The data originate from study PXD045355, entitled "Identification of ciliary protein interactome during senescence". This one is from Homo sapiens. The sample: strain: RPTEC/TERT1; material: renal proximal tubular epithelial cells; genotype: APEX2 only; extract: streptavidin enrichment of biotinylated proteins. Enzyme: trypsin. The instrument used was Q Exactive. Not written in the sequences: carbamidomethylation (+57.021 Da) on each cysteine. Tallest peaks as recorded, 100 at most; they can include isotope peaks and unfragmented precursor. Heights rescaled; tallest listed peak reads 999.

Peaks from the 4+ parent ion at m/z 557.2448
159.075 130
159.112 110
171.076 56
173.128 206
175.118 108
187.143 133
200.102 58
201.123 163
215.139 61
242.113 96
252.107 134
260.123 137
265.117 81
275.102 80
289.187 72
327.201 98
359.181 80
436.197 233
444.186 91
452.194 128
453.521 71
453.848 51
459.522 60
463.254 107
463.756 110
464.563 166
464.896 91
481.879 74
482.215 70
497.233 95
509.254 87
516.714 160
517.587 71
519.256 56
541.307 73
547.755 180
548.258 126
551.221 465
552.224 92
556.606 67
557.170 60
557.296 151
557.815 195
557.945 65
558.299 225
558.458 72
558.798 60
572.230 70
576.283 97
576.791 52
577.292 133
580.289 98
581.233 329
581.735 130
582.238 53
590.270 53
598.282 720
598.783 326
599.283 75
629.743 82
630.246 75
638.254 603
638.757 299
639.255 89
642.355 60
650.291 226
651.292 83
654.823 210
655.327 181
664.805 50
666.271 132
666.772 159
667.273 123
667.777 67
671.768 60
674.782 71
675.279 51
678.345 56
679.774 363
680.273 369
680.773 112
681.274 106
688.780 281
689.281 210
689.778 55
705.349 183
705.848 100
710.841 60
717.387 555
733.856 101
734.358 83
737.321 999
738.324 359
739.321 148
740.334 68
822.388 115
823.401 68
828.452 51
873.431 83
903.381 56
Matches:
1. HNHRNEDEENTLSVDCTR	near certain, 99%
Formula: C86H136N32O36S
Calculated mass: 2224.9516 Da
Bonds covered: 11 of 17
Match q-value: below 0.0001
Protein: Cell division control protein 45 homolog (CDC45, O75419)
Residues: 252-269
Taxon: Homo sapiens
Precursor neutral mass: 2224.950 Da
Fragment annotation: 737.321 (y(6)), 638.254 (b(10)²⁺), 551.221 (y(4)), 680.273 (b(11)-NH3²⁺), 679.774 (b(11)-H2O²⁺), 738.324 (y(6) 13C), 581.233 (b(9)²⁺), 638.757 (b(10)²⁺ 13C), 688.780 (b(11)²⁺), 436.197 (y(3)), 650.291 (y(5)), 689.281 (b(11)²⁺ 13C), 516.714 (b(8)²⁺), 739.321 (y(6) 13C2), 252.107 (b(2)), 581.735 (b(9)²⁺ 13C), 452.194 (b(7)²⁺), 680.773 (b(11)-NH3²⁺ 13C), 175.118 (y(1)), 681.274 (b(11)-NH3²⁺ 13C2), 552.224 (y(4) 13C), 639.255 (b(10)²⁺ 13C2), 651.292 (y(5) 13C), 629.743 (b(10)-NH3²⁺), 630.246 (b(10)-NH3²⁺ 13C), 572.230 (b(9)-H2O²⁺), 459.522 (b(11)³⁺), 903.381 (b(7)), 689.778 (b(11)²⁺ 13C2), 582.238 (b(9)²⁺ 13C2)